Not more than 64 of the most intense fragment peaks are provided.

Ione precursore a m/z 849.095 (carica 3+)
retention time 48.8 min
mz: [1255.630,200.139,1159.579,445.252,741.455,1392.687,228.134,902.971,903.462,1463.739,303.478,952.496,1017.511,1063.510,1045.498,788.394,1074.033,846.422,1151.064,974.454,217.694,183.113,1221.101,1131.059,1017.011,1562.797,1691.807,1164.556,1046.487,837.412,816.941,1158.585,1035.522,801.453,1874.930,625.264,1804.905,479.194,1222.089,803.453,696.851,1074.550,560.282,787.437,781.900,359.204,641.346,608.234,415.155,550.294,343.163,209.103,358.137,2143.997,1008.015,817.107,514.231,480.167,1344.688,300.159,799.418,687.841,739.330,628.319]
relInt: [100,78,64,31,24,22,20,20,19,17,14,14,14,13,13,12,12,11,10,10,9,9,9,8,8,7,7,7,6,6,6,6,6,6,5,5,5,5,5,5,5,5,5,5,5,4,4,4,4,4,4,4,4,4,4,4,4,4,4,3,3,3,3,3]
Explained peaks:
mz,ion
445.252,y4
560.282,y5 +D
788.394,y7 +EV
974.454,y9 +AD
1045.498,y10 +A
1158.585,y11 +I
1255.630,y12 +P
628.319,y12++
1392.687,y13 +H
696.851,y13++
1463.739,y14 +A
1562.797,y15 +V
781.900,y15++
1691.807,y16 +E
846.422,y16++
1804.905,y17 +I
902.971,y17++
952.496,y18++ +V
1017.011,y19++ +E
1074.033,y20++ +N
1131.059,y21++ +N
1159.579,y22++ +G
228.134,b2 +NI
641.346,y6-H2O
687.841,y13-H2O++
1008.015,y19-H2O++
1151.064,y22-NH3++
625.264,b6-NH3
837.412,b8-NH3
200.139,a2
209.103,AH internal
343.163,NEV internal
358.137,NNE internal
415.155,GNNE internal
1017.511,y19++ isotope
Peptide: NIGNNEVIEVAHPIAADEVDGVNR [firm]
Calculated monoisotopic mass: 2544.2568 Da | Protein: Uncharacterized protein, isoform G (Dmel\CG12065, A0A6H2EDG9) | Protein positions: 588-611 | Taxon: Drosophila melanogaster | Residues whose order the peaks leave open: N1-I2, A16-D17, E18-V19, G21-R24

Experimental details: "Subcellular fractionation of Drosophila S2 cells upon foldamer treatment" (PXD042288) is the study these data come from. Source species: Drosophila melanogaster. Recorded for this sample: material: cultured cells; medium: Schneider's Drosophila medium; time: 48 h. Proteolysis: trypsin. Fragmentation: HCD; instrument: Q Exactive HF.